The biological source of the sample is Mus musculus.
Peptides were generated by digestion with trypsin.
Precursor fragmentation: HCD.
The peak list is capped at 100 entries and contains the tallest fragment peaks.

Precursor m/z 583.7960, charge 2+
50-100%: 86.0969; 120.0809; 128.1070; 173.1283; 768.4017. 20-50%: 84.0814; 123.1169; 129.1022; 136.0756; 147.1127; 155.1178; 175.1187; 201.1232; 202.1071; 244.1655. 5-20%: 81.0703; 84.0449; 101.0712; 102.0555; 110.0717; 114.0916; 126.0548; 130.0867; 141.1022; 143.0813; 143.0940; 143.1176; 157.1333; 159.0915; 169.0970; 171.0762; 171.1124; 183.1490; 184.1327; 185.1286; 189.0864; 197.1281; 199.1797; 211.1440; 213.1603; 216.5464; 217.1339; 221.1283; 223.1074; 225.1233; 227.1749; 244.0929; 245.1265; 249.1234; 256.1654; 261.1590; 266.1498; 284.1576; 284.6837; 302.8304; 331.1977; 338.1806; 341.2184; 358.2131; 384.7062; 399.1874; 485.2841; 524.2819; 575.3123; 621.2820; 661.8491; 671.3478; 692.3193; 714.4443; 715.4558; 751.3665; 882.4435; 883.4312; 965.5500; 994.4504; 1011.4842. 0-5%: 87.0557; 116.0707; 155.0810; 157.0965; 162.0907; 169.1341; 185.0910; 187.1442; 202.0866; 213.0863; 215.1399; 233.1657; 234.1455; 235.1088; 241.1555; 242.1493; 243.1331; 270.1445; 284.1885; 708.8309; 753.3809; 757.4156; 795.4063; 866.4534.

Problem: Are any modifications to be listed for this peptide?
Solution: Yes, the peptide is modified: acetylation on the N-terminus.

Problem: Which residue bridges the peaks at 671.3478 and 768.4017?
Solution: The gap equals 97.0539 and corresponds to proline (P), which has a residue mass of 97.0528.

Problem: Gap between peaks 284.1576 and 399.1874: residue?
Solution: The step is 115.0298; aspartate (D) has residue mass 115.0269 and matches it.

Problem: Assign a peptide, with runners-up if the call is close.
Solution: [+42.0106]-LQDPFSVYR, probability 0.85; other, probability 0.15

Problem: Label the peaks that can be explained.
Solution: 86.0969 = imm. L/I, 128.1070 = a1, 768.4017 = y6, 120.0809 = imm. F, 136.0756 = imm. Y, 175.1187 = y1, 883.4312 = y7, 284.1576 = b2, 266.1498 = b2-H2O, 101.0712 = imm. Q, 84.0449 = imm. Q-NH3, 524.2819 = y4, 399.1874 = b3, 256.1654 = a2, 994.4504 = y8-NH3, 671.3478 = y5, 384.7062 = y6^2+, 1011.4842 = y8, 338.1806 = y2, 751.3665 = y6-NH3

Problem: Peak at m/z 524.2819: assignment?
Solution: The m/z 524.2819 peak is y4, meaning the last 4 residues (SVYR), charge 1+.